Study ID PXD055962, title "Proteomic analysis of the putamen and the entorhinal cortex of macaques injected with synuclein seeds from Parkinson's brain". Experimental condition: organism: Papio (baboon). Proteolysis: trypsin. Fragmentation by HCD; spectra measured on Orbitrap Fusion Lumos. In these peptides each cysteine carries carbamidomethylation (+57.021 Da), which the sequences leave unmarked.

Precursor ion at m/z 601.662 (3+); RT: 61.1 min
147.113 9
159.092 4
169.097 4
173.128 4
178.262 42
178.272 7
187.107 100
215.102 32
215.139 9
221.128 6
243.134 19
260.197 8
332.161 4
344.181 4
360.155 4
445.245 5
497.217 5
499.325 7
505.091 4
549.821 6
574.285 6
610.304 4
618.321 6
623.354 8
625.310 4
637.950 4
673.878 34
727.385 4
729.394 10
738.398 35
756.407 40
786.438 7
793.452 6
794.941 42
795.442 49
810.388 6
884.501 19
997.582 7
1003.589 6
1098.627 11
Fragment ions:
y1 +K	147.11
y2 +I	260.20
y5 +PAA	499.33
y7 +PC	756.41
y8 +K	884.50
y9 +I	997.58
y10 +T	1098.63
y10++	549.82
y11++ +F	623.35
y12++ +T	673.88
y13++ +E	738.40
y14++ +L	794.94
b2 +DV	215.10
y13-H2O++	729.39
a2	187.11
internal-PA	169.10
internal-TI	215.14
internal-LE	243.13
internal-LET	344.18
internal-PCPAA	497.22
internal-PCPAAI	610.30
y14++ M+1	795.44
Ranking:
- DVLETFTIKPCPAAIK, confident
Chemical formula: C82H135N19O24S; Backbone bonds with an ion: 11 of 15; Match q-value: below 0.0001; Precursor neutral mass: 1801.964 Da; Order taken from the database: D1-V2, P10-C11, P12-A14